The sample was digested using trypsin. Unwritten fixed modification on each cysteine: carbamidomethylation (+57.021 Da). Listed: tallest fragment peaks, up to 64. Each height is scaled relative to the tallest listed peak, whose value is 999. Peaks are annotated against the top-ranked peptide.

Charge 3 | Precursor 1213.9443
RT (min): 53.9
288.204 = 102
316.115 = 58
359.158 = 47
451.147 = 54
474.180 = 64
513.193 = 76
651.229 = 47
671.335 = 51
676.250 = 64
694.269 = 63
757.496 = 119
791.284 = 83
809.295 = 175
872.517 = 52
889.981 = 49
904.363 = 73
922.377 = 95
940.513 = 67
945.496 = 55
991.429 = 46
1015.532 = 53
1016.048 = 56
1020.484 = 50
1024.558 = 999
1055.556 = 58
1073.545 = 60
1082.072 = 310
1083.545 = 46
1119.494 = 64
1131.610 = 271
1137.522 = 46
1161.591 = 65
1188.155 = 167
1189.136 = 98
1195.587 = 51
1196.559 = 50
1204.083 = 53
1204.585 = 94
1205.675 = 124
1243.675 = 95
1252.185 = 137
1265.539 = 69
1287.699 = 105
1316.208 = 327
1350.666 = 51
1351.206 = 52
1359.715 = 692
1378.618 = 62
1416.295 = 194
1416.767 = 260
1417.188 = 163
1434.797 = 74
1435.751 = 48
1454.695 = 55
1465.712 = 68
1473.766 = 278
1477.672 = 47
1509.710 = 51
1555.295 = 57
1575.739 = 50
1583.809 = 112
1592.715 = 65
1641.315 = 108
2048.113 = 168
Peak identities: y18 2+ = 1024.558; y25 2+ = 1359.715; y24 2+ = 1316.208; y19 2+ = 1082.072; y27 2+ = 1473.766; y20 2+ = 1131.610; y12-H2O = 1416.767; b8 = 809.295; y18 = 2048.113; y21 2+ = 1188.155; y22 2+ = 1252.185; y10 = 1205.675; y6 = 757.496; y29 2+ = 1583.809; y30 2+ = 1641.315; y23 2+ = 1287.699; y2 = 288.204; b9 = 922.377; y22-NH3 2+ = 1243.675; b8-H2O = 791.284; b6-H2O = 513.193; y12 = 1434.797; b9-H2O = 904.363; b13 = 1265.539; y16 2+ = 940.513; b16 = 1592.715; b7-H2O = 676.250; b5 = 474.180; b7 = 694.269; b14 = 1378.618; y19-NH3 2+ = 1073.545; internal AED = 316.115; y28 2+ = 1555.295; y18-NH3 2+ = 1016.048; internal DGYD = 451.147; y18-H2O 2+ = 1015.532; y7 = 872.517; y25-NH3 2+ = 1351.206; y15 2+ = 889.981; b4 = 359.158; b15 = 1477.672
Plausible peptides: {"SAAEDGYDISGAQIVDPATSEKTQGYIDKLVELR": "confident"}
Modifications: none | Monoisotopic mass: 3638.7952 Da | Precursor mass error: +4.4 ppm | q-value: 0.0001 | Measured neutral mass: 3638.811 Da | Stretches of unproven order: S1-E4, P17-A18, S20-K22, T23-Q24, G25-I27, K29-E32, L33-R34